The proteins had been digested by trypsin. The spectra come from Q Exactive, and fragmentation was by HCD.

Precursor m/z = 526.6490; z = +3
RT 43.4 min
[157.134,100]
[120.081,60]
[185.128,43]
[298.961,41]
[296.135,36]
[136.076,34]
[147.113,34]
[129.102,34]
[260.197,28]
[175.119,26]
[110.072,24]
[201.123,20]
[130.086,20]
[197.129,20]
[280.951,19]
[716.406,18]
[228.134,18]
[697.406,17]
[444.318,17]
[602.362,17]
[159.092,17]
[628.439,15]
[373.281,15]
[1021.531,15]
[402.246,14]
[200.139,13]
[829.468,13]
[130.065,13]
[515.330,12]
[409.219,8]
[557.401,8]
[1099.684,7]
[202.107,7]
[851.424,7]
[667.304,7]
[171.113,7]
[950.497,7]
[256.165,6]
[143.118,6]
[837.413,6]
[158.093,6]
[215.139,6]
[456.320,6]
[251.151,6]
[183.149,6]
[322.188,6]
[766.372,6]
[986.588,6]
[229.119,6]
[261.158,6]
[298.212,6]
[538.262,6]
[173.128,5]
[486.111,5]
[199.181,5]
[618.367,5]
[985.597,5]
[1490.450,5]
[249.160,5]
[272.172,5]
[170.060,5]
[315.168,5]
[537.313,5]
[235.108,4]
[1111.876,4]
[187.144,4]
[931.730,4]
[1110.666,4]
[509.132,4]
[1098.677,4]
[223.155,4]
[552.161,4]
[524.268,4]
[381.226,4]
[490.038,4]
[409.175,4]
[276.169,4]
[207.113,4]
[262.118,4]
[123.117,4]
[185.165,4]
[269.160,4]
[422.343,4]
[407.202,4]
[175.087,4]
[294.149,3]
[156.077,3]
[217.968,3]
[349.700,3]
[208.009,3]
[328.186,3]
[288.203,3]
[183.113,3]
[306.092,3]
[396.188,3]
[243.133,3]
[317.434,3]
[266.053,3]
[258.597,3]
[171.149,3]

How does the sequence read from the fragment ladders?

Neutral precursor mass: 1576.925 Da, from m/z 526.6490 at charge 3+.

y ladder from the C-terminus, baseline water + proton = 19.018:
y1 147.113: +128.095 = K
y2 260.197: +113.084 = L/I
y3 373.281: +113.084 = L/I
y4 444.318: +71.037 = A
y5 557.401: +113.083 = L/I
y6 628.439: +71.038 = A
y(n) 985.597: +357.158 = an unresolved gap
y(n) 1098.677: +113.080 = L/I
Whole peptide (MH+) minus the last y ion: 479.26 = an unresolved gap

b series, N-terminal residue first, counted from a proton (1.007):
b2 185.128: +184.121 = a gap (could be A + L/I, in either order)
b(n) 851.424: +666.296 = an unresolved gap
b(n) 950.497: +99.073 = V
b(n) 1021.531: +71.034 = A

The complement of y 1098.677 lies 295.13 from b 185.128: an unresolved gap
The complement of y 985.597 lies 258.08 from b 851.424: a mass that would fit E + E

Partial sequence: {184.121}{295.13}L{258.08}VALALLK. L is written for L/I.

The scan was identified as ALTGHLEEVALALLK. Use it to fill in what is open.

AL accounts for the 184.121 gap (calc. 184.121).
TGH accounts for the 295.13 gap (calc. 295.128).
EE accounts for the 258.08 gap (calc. 258.085).
The whole peptide comes to 1576.919 Da, against 1576.925 measured.

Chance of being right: 0.99
Fragment ions: imm. H at 110.072; y1-H2O at 129.102; y1-NH3 at 130.086; y1 at 147.113; a2 at 157.134; b2 at 185.128; y3^2 at 187.144; int ALA at 256.165; y2 at 260.197; int TGH at 296.135; int LAL at 298.212; y3 at 373.281; int LTGH at 409.219; y4 at 444.318; y5 at 557.401; y11^2 at 618.367; y6 at 628.439; y13^2 at 697.406; b8 at 851.424; b9 at 950.497; y9 at 985.597; b10 at 1021.531; y10 at 1098.677